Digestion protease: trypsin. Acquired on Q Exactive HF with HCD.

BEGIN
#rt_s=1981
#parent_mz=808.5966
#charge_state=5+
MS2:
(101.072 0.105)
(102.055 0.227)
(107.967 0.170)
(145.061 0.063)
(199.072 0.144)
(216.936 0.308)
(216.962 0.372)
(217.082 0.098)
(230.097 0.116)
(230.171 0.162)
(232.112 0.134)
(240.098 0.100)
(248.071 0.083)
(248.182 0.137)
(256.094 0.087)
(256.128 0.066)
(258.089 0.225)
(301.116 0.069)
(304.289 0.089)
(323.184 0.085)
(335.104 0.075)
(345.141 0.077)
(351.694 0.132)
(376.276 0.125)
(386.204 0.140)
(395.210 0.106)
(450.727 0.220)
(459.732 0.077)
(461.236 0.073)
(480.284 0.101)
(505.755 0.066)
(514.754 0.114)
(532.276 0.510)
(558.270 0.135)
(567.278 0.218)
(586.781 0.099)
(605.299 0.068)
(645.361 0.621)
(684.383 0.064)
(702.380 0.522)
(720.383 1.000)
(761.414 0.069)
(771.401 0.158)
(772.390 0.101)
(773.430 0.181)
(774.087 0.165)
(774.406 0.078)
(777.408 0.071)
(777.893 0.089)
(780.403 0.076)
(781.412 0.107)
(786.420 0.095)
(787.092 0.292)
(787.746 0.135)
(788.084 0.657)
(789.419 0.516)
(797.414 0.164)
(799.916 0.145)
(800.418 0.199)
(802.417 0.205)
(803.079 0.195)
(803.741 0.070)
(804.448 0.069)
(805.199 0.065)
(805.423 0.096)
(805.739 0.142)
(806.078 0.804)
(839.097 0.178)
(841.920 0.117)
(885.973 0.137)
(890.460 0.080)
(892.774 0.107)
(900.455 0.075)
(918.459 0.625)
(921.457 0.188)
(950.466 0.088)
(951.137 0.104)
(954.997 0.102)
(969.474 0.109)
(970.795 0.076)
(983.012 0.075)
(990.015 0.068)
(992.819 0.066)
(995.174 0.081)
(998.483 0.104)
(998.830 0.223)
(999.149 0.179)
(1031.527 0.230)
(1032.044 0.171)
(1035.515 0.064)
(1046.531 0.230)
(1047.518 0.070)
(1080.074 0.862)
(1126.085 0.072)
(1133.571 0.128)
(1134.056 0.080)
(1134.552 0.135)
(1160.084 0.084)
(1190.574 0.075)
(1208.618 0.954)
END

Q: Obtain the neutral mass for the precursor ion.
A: First m/z − 1.00728, then × 5: 4037.947 Da.

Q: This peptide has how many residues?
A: 30 amino acid residues.

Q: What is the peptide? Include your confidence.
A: (tmt)-AC(cam)ALGSEQSGSSC(cam)VPC(cam)PPGHYIEK(tmt)ETNQC(cam)K(tmt)
Conf.: secure
Runners-up: -

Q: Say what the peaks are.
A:
101.072: immonium Q
102.055: immonium E
145.061: int(GS)
199.072: int(SE-H2O)
217.082: int(SE)
230.171: whole tag
248.071: int(SC(cam))
335.104: int(SSC(cam))
345.141: int(SEQ)
376.276: y1
461.236: b2
532.276: b3
645.361: b4
702.380: b5
720.383: y14+++
761.414: a6
771.401: b6-H2O
789.419: b6
804.448: y9++
805.199: precursor-NH3^5
806.078: y16+++
839.097: y17+++
885.973: y10++
890.460: a7
900.455: b7-H2O
918.459: b7
921.457: y19+++
950.466: y20+++
969.474: y21+++
983.012: y12++
998.483: y22+++
1046.531: b8
1080.074: y14++
1160.084: y15++
1190.574: b10
1208.618: y16++